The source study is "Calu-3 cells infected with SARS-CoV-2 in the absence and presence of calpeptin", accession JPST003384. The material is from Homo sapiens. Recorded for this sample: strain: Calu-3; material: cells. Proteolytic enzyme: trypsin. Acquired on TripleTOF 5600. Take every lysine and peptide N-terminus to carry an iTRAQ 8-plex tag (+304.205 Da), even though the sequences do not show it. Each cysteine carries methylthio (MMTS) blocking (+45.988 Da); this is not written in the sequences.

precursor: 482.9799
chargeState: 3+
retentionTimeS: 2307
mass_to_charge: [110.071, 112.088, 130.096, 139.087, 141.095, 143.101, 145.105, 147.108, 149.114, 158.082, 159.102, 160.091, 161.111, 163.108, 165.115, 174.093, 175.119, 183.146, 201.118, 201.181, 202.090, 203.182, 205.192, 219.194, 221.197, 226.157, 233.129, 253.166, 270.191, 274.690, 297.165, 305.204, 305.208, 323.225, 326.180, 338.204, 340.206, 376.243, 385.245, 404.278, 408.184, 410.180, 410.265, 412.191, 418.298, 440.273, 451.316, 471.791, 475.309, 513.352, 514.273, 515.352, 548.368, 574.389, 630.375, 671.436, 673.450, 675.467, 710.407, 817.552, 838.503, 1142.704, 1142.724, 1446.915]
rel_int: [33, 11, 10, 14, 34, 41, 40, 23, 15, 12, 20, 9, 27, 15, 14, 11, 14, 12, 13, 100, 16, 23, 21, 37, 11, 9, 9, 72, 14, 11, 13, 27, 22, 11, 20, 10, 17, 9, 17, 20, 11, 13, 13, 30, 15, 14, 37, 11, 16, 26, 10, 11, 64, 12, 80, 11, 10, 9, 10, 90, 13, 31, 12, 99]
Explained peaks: -
Rank 1: no reliable match
Observed mass: 1445.918 Da